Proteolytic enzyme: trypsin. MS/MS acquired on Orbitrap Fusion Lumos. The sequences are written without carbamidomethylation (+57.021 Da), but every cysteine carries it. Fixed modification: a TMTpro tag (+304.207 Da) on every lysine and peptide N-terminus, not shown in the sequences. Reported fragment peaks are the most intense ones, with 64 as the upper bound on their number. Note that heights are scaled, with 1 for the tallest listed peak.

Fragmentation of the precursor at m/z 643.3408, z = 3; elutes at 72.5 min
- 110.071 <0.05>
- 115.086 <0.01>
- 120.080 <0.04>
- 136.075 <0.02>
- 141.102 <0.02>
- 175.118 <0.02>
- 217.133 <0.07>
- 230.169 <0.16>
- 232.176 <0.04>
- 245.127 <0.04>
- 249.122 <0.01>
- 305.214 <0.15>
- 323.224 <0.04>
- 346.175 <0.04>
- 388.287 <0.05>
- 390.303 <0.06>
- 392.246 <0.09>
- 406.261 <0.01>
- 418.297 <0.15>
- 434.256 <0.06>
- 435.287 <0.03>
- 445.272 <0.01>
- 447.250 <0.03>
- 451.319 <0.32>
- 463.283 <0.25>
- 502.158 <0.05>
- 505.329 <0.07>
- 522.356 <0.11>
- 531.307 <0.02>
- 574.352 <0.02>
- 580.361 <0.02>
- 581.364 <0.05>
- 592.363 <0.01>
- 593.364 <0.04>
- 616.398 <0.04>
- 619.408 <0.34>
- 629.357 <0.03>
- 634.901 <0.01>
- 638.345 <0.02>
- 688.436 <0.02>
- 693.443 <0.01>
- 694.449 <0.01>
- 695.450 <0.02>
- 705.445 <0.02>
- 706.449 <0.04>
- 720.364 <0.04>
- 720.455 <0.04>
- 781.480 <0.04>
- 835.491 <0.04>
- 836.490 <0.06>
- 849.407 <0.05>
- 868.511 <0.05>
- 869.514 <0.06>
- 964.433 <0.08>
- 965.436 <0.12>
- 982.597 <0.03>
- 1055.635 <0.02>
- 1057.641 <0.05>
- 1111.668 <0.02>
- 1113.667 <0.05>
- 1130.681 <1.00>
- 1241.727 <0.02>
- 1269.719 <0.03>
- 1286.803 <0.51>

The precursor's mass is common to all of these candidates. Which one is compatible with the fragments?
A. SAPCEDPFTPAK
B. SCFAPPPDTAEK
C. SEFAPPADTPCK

A - SAPCEDPFTPAK. How many b and y ions match? 9 for A, 3 for B and 2 for C.

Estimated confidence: 99%
Identified fragments:
mz,ion
451.319,y1 +K
522.356,y2 +A
619.408,y3 +P
720.455,y4 +T
392.246,b1 +S
463.283,b2 +A
720.364,b4 +PC
849.407,b5 +E
964.433,b6 +D
505.329,y2-NH3
445.272,b2-H2O
435.287,a2
346.175,int. PFT
502.158,int. PCED
120.080,F immonium
305.214,whole tag